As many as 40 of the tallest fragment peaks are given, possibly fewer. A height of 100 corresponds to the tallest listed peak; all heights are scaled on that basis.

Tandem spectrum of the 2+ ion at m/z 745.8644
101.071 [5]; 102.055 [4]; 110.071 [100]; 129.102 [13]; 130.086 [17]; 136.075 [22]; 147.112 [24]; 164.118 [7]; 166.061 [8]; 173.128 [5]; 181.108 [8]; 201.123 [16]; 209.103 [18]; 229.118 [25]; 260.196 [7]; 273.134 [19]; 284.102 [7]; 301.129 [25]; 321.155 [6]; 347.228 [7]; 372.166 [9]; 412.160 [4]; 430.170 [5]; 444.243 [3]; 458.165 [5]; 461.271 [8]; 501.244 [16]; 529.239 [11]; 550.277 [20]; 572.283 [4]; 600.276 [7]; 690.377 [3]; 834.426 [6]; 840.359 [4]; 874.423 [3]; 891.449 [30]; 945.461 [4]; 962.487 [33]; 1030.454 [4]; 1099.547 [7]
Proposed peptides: {"VEYHAGGSTQNSIK": 0.99}
Theoretical neutral mass: 1489.7161 Da
Explained intensity: 92%
Marked peaks: 101.071 [immonium Q], 102.055 [immonium E], 110.071 [immonium H], 129.102 [y1-H2O], 130.086 [y1-NH3], 136.075 [immonium Y], 147.112 [y1], 181.108 [internal HA-CO], 201.123 [a2], 209.103 [internal HA], 229.118 [b2], 260.196 [y2], 273.134 [internal YH-CO], 301.129 [internal YH], 347.228 [y3], 372.166 [internal YHA], 412.160 [internal EYH-H2O], 430.170 [internal EYH], 444.243 [y4-NH3], 461.271 [y4], 501.244 [a4], 529.239 [b4], 550.277 [y11++], 572.283 [a5], 600.276 [b5], 690.377 [y6], 834.426 [y8], 874.423 [y9-NH3], 891.449 [y9], 945.461 [y10-NH3], 962.487 [y10], 1030.454 [b10], 1099.547 [y11]

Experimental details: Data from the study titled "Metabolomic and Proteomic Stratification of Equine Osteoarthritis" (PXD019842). Organism(s): Equus caballus. Conditions of this sample: material: synovial fluid; extract: ProteoMiner depleted. Digestion protease: trypsin. Spectra were acquired on Q Exactive.